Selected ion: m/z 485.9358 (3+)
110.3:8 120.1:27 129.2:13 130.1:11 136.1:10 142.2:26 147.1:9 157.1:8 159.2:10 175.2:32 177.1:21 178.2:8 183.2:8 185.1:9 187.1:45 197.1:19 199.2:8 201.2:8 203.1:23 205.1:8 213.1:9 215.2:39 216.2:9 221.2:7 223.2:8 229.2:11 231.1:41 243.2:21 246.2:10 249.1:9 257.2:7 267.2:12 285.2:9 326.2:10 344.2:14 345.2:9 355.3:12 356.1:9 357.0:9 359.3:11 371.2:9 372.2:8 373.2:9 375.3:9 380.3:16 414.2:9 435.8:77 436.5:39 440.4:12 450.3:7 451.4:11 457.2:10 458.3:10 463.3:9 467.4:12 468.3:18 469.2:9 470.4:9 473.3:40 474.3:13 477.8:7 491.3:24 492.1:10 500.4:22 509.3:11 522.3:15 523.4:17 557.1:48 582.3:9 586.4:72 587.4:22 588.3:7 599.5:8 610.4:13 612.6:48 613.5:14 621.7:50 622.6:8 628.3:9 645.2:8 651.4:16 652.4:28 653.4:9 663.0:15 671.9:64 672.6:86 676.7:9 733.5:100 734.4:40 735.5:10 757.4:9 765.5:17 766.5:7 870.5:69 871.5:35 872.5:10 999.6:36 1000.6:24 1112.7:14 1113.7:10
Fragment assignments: {"175.2": "y1 +R", "246.2": "y2 +A", "359.3": "y3 +L", "473.3": "y4 +N", "586.4": "y5 +L", "733.5": "y6 +F", "870.5": "y7 +H", "999.6": "y8 +E", "500.4": "y8 2+", "1112.7": "y9 +L", "557.1": "y9 2+", "621.7": "y10 2+ +E", "671.9": "y11 2+ +T", "215.2": "b2 +IT", "344.2": "b3 +E", "457.2": "b4 +L", "157.1": "y1-H2O", "197.1": "b2-H2O", "326.2": "b3-H2O", "187.1": "a2", "229.2": "y2-NH3 or b4 2+", "435.8": "y7 2+ or b7 2+", "110.3": "imm(H)", "120.1": "imm(F)", "474.3": "y4 isotope", "587.4": "y5 isotope", "734.4": "y6 isotope", "871.5": "y7 isotope", "1000.6": "y8 isotope", "1113.7": "y9 isotope"}
Potential peptides: {"ITELEHFLNLAR": "99%"}
Modified residues: none | Elemental formula: C66H106N18O19 | Monoisotopic mass: 1454.7882 Da | Error: -1.8 ppm | Matched intensity: 50% | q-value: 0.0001 | Protein: Uncharacterized protein (A0A913WWE5) | Location: 1913-1924 | Organism: Exaiptasia diaphana | Neutral mass: 1454.786 Da | Residues the ladder does not order: none

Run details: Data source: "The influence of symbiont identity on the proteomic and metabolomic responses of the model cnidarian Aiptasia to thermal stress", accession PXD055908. Sample source (organism): Exaiptasia diaphana. Recorded for this sample: material: host tissue fraction (symbionts removed). Proteins were digested with trypsin. Fragmentation was carried out by HCD, with Orbitrap Fusion Lumos as the instrument. Expect fragment mass errors of up to 0.5 m/z.